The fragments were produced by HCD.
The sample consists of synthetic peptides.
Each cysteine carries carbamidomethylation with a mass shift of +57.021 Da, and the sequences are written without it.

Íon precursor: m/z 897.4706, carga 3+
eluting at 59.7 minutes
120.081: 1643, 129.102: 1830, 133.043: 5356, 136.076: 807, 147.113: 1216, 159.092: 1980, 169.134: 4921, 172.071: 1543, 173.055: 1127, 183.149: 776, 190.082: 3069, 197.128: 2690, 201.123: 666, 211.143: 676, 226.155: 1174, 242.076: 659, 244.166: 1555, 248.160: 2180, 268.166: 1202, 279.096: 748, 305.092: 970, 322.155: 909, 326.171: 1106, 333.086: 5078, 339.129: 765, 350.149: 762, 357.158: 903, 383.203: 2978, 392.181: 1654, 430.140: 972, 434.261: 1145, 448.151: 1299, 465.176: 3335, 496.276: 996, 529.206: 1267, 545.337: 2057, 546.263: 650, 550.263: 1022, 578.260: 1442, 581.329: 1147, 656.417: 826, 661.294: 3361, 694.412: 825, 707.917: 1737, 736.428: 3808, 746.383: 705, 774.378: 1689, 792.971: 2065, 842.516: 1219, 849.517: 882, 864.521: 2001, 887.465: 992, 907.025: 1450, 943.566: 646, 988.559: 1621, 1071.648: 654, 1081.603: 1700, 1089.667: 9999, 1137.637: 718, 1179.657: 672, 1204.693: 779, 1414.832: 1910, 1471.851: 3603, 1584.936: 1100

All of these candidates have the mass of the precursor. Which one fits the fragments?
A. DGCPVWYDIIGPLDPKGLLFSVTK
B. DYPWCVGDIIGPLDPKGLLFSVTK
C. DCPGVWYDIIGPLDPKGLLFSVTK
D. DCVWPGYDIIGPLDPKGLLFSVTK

Option A.

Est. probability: 0.99
Assigned peaks: 147.11 -> y(1) | 248.16 -> y(2) | 434.26 -> y(4) | 581.33 -> y(5) | 694.41 -> y(6) | 864.52 -> y(8) | 1089.67 -> y(10) | 545.34 -> y(10)++ | 1204.69 -> y(11) | 1414.83 -> y(13) | 707.92 -> y(13)++ | 1471.85 -> y(14) | 736.43 -> y(14)++ | 1584.94 -> y(15) | 792.97 -> y(15)++ | 849.52 -> y(16)++ | 907.03 -> y(17)++ | 988.56 -> y(18)++ | 1081.60 -> y(19)++ | 1179.66 -> y(21)++ | 173.06 -> b(2) | 333.09 -> b(3) | 430.14 -> b(4) | 529.21 -> b(5) | 129.10 -> y(1)-H2O | 1071.65 -> y(10)-H2O | 305.09 -> a(3) | 169.13 -> internal PV-CO | 183.15 -> internal PL-CO | 197.13 -> internal PV | 201.12 -> internal VT | 211.14 -> internal PL | 226.16 -> internal PK | 268.17 -> internal IGP | 279.10 -> internal YD | 322.16 -> internal WY-CO | 326.17 -> internal PLD | 350.15 -> internal WY | 357.16 -> internal CPV | 392.18 -> internal YDI | 465.18 -> internal WYD | 578.26 -> internal WYDI | 656.42 -> internal PKGLLF | 661.29 -> internal PVWYD | 774.38 -> internal PVWYDI | 120.08 -> imm F | 133.04 -> imm C(cam) | 136.08 -> imm Y | 159.09 -> imm W